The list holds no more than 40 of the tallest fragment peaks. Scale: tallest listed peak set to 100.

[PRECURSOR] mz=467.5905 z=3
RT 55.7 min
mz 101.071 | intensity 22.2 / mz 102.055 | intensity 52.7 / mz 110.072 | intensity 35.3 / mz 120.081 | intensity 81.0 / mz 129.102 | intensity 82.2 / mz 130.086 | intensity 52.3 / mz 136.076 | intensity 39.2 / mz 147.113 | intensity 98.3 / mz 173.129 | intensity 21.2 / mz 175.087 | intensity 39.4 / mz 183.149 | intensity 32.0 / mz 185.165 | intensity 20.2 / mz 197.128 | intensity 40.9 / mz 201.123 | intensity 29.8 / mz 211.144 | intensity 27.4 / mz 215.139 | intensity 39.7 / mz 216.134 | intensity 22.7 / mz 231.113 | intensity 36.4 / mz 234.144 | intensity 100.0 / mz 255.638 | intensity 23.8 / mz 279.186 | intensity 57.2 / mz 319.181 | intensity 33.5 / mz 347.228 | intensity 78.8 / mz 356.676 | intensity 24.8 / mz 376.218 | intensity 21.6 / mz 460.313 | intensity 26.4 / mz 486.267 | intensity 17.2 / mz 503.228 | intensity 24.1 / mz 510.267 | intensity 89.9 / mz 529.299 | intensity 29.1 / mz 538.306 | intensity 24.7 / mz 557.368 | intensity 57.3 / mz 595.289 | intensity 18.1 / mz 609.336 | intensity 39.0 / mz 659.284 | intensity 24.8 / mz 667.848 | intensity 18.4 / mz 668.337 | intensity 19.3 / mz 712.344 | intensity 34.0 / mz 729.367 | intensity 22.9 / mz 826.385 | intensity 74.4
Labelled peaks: 147.113 -> y(1)+ | 234.144 -> y(2)+ | 347.228 -> y(3)+ | 460.313 -> y(4)+ | 557.368 -> y(5)+ | 279.186 -> y(5)++ | 129.102 -> y(1)-H2O+ | 130.086 -> y(1)-NH3+ | 216.134 -> y(2)-H2O+ | 510.267 -> b(4)-H2O+ | 255.638 -> b(4)-H2O++ | 609.336 -> b(5)-H2O+ | 712.344 -> b(6)-H2O+ | 356.676 -> b(6)-H2O++ | 826.385 -> b(7)-H2O+ | 102.055 -> a(1)+ | 215.139 -> a(2)+ | 173.129 -> internal IS-CO | 183.149 -> internal PI-CO | 201.123 -> internal IS | 211.144 -> internal PI
Proposed peptide: ELERVCNPIISK
Chance of being right: 90%
Elemental formula: C60H105N17O19S | Mass error: +0.2 ppm | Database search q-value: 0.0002 | Protein: Heat shock-related 70 kDa protein 2 (Hspa2, P17156) | Protein positions: 601-612

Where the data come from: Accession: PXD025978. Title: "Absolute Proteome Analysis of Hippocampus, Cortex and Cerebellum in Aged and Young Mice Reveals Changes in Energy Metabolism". The sample was sourced from Mus musculus. Digestion protease: trypsin. Acquisition: HCD on Q Exactive HF.